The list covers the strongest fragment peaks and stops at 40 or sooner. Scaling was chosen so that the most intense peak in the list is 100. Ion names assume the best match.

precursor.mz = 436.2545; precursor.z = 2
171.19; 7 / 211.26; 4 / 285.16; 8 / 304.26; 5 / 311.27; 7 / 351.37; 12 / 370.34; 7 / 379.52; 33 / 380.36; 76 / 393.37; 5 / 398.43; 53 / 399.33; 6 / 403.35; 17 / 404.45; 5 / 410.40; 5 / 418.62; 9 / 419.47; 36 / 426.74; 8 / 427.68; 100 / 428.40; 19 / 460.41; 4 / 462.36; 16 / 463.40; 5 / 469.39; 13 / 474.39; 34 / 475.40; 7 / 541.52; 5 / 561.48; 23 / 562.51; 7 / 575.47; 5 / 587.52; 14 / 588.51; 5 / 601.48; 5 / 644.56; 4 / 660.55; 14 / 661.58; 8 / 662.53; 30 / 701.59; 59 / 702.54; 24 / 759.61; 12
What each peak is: y2 at 304.26; y3 at 403.35; y4 at 474.39; y5 at 587.52; y6 at 701.59; y6 2+ at 351.37; b2 at 171.19; b3 at 285.16; b4 at 398.43; b5 at 469.39; b4-H2O at 380.36; a4 at 370.34; precursor-H2O 2+ at 427.68; b4 iso1 at 399.33; y3 iso1 at 404.45; y4 iso1 at 475.40; y5 iso1 at 588.51; y6 iso1 at 702.54
Call: AVNLAVER
Probability: 99%
Lower-ranked matches: none
PTMs: none
Chemical formula: C37H66N12O12
Calculated mass: 870.4923 Da
Precursor error: +2.4 ppm
Intensity explained: 63%
Cleavages seen: 5 of 7
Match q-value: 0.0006
Stretches of unproven order: A1-V2, E7-R8

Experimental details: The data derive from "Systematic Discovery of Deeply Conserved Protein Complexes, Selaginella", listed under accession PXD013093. The biological material was derived from Selaginella moellendorffii. Experimental condition: run type: fraction series; material: green tissue; extract: native protein extract, size exclusion chromatography; fraction: SEC fraction 23. For digestion, trypsin was used. Measurements were performed with Orbitrap Fusion Lumos as the instrument. The fragment scans are low resolution (about ±0.5 m/z).